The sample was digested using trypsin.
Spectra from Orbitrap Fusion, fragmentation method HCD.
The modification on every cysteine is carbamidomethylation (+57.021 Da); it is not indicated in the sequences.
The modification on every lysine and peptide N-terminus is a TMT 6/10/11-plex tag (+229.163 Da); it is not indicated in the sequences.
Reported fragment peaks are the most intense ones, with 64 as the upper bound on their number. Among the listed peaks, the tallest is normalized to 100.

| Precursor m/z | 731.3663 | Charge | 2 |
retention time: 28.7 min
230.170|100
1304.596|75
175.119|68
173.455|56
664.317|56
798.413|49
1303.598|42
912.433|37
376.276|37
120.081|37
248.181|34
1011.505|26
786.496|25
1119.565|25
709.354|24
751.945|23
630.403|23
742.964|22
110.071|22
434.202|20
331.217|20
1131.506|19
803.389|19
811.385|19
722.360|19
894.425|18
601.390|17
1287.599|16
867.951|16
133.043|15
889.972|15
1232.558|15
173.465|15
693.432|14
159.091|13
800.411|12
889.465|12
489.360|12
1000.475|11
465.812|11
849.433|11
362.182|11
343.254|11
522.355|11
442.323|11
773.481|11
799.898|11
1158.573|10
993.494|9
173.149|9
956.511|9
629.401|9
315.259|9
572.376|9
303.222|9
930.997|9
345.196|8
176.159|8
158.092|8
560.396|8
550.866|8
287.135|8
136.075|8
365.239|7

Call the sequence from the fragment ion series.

The 2+ precursor at m/z 731.3663 corresponds to a neutral mass of 1460.718 Da.

y series, read from the C-terminus, beginning at water plus a proton (19.018):
y1 175.119: +156.101 = R
y ion 798.413: +623.294 = an unassigned stretch
y ion 1000.475: +202.062 = a gap (could be A + M, or D + S, in either order)
y ion 1131.506: +131.031 = M
From the last y ion up to MH+: 330.22 = T with the terminal +229.16

b ladder as read from the N-terminus, with a proton (1.007) as the base:
b1 331.217: +330.210 = T with the terminal +229.16
b ion 664.317: +333.100 = a gap (could be M(+15.99) + W, in either order)
b ion 811.385: +147.068 = F
b ion 912.433: +101.048 = T
b ion 1011.505: +99.072 = V
b ion 1158.573: +147.068 = F
What is left from the last b ion to MH+ less water: 285.14 = a gap (could be E + R, or V + W, in either order)

Joining the ladders at b 1158.573 and y 175.119: 129.04 = E

Partial sequence: TM[202.062 Da]FTVFER.

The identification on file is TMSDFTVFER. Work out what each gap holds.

The gap of 202.062 is SD, calculated 202.059.
Peptide mass: 1460.717 Da (calculated).

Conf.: 99%
Labelled peaks:
- 120.081: immonium F
- 158.092: y1-NH3
- 175.119: y1
- 230.170: intact tag
- 287.135: y2-NH3
- 303.222: a1
- 331.217: b1
- 434.202: y3-NH3
- 664.317: b4
- 722.360: p-H2O++
- 798.413: y6
- 811.385: b5
- 894.425: b6-H2O
- 912.433: b6
- 993.494: b7-H2O
- 1000.475: y8
- 1011.505: b7
- 1131.506: y9
- 1158.573: b8